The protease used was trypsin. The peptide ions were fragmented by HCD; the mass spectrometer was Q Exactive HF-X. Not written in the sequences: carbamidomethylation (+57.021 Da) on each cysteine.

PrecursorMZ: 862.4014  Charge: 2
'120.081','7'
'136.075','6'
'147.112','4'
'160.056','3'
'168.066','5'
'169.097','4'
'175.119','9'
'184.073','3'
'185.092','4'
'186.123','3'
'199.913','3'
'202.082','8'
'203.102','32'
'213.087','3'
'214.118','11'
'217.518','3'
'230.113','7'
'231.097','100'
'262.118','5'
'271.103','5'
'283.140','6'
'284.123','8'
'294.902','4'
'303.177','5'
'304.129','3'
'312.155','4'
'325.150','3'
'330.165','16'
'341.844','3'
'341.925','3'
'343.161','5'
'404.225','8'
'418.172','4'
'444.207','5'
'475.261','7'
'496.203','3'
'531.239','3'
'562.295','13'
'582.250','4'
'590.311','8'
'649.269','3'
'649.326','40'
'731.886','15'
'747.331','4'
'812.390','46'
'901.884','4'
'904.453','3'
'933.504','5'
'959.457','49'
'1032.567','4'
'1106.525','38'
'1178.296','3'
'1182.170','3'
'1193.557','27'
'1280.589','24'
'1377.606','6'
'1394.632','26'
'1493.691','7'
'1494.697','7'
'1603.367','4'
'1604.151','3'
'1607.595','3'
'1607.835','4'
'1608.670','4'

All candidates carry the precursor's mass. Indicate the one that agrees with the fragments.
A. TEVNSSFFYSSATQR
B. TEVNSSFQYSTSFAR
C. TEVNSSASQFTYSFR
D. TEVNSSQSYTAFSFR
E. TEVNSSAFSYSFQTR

A, peptide TEVNSSFFYSSATQR. Series b and y, matched ions: 17 for A, 11 for B, 10 for C, 10 for D and 11 for E.

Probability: 99%
Peak assignments: 231.097: b2 | 959.457: y8 | 812.390: y7 | 649.326: y6 | 1106.525: y9 | 203.102: a2 | 1193.557: y10 | 1394.632: y12 | 1280.589: y11 | 330.165: b3 | 562.295: y5 | 214.118: int. VN | 175.119: y1 | 404.225: y3 | 202.082: int. NS | 475.261: y4 | 1494.697: y13+i | 1493.691: y13 | 120.081: immonium F | 230.113: int. TQ | 136.075: immonium Y | 1377.606: y12-NH3 | 343.161: int. EVN | 303.177: y2 | 444.207: b4 | 747.331: b7-H2O | 312.155: b3-H2O | 186.123: int. VN-CO | 213.087: b2-H2O | 325.150: int. EVN-H2O | 531.239: b5 | 184.073: int. NS-H2O